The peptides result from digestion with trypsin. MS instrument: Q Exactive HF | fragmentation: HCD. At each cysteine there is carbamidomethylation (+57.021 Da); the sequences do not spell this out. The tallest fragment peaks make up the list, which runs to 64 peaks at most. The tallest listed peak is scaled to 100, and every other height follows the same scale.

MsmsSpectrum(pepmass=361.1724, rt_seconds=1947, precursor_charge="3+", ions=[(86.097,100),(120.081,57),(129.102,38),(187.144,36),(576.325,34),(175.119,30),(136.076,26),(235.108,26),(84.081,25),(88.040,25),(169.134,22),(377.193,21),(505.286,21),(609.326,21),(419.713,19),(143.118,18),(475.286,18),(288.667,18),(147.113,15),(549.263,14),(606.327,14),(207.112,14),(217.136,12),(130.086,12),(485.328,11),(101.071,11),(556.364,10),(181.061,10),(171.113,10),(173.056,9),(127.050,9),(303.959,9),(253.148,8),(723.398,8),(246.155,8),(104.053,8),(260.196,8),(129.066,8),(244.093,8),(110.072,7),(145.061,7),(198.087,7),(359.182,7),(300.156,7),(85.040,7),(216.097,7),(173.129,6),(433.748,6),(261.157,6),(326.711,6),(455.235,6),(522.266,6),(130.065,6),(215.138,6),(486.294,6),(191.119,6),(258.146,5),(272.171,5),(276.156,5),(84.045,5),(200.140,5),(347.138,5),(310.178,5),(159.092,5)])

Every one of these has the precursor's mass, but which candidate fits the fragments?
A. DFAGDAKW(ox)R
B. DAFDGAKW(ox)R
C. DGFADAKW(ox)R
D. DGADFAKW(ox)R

D, that is, DGADFAKW(ox)R. Number of matched b and y ions: 6 for A, 6 for B, 8 for C and 11 for D.

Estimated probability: 90%
Annotation:
- Imm-F, 120.08
- y4, 576.33
- y1, 175.12
- Imm-K-NH3, 84.08
- a1, 88.04
- y2, 377.19
- y3, 505.29
- y6++, 419.71
- y4++, 288.67
- b2, 173.06
- y3++, 253.15
- y5, 723.40
- b3, 244.09
- a2, 145.06
- y2-H2O, 359.18
- a3, 216.10
- y7++, 455.24
- Imm-W, 159.09